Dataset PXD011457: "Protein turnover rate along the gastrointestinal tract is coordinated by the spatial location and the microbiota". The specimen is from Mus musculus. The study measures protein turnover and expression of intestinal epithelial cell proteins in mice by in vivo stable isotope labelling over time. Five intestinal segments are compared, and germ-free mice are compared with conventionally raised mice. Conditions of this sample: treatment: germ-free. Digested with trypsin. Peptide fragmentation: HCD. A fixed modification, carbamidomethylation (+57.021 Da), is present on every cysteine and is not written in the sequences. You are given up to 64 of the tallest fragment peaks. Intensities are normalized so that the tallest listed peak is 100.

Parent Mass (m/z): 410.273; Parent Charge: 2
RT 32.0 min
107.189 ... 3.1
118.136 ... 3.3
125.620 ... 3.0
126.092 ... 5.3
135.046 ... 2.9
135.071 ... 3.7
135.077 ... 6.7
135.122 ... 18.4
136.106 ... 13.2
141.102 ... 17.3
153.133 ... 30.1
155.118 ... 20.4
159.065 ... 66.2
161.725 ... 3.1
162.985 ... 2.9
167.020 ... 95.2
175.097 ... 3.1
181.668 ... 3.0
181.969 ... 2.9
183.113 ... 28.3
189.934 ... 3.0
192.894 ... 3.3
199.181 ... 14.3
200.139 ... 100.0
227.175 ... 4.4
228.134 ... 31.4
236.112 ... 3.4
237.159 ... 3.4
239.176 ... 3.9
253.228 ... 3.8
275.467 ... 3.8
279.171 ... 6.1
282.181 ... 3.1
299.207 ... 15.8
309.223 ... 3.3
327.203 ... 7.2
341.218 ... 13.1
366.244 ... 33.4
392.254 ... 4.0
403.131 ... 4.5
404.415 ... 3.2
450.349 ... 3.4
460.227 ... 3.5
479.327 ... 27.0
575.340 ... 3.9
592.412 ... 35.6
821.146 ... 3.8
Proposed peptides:
- NIILGGVK[Label:13C(6)] [0.99]
PTMs: a heavy SILAC label on K8 | Theoretical neutral mass: 818.5321 Da | Bond coverage: 5 of 7 | Order not shown by the fragments: N1-I2, G6-V7
Annotated peaks: 153.133 y(1), 309.223 y(3), 366.244 y(4), 479.327 y(5), 592.412 y(6), 228.134 b(2), 341.218 b(3), 135.122 y(1)-H2O, 136.106 y(1)-NH3, 200.139 a(2), 199.181 internal II-CO, 227.175 internal II, 327.203 internal LGGV